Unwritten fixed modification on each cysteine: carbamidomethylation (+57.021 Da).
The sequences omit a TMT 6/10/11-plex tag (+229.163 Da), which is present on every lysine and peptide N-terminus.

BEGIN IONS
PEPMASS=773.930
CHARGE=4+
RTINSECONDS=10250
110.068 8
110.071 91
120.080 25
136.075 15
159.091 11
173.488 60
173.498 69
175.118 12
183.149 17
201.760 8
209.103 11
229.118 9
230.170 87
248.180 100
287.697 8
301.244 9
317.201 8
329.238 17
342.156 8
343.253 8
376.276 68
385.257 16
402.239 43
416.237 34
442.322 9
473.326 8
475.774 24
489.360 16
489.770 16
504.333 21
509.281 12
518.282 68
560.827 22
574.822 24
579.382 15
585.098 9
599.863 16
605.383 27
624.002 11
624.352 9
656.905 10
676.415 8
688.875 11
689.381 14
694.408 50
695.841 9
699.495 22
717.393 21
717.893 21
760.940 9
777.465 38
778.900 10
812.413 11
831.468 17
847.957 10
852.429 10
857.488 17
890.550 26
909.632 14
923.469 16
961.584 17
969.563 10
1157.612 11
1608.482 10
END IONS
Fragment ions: 110.07 -> imm. H | 120.08 -> imm. F | 209.10 -> internal HA | 229.12 -> internal VE | 230.17 -> tag ion | 301.24 -> a1 | 329.24 -> b1 | 342.16 -> internal HFG | 376.28 -> y1 | 416.24 -> b5 2+ | 442.32 -> b2 | 489.77 -> b6 2+ | 504.33 -> y2 | 509.28 -> b7-H2O 2+ | 518.28 -> b7 2+ | 574.82 -> b8 2+ | 579.38 -> b3 | 605.38 -> y3 | 624.35 -> b9 2+ | 676.42 -> y4 | 688.88 -> b10 2+ | 689.38 -> b10 2+ 13C | 694.41 -> b4 | 717.39 -> b11 2+ | 717.89 -> b11 2+ 13C | 777.47 -> y5 | 831.47 -> b5 | 890.55 -> y6 | 961.58 -> y7
Peptide: VIHDHFGIVEGLM(+15.99)TTVHAITATQK, almost certain
Mods: oxidation on M13; Formula: C133[13C]8H228N34[15N]2O39S; Matched intensity: 54%; Backbone bonds with an ion: 18 of 23; Order not fixed by the main ion series: L12-H17

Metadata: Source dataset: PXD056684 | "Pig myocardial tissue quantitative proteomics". Organism: Sus scrofa domesticus. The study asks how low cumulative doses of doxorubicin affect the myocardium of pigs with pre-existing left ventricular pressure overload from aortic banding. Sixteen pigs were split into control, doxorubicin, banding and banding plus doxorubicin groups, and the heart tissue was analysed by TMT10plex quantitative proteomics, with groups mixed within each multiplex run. Sample details: strain: Large White; material: myocardial tissue. Protease: trypsin. Fragmentation was carried out by HCD, with Orbitrap Fusion as the instrument.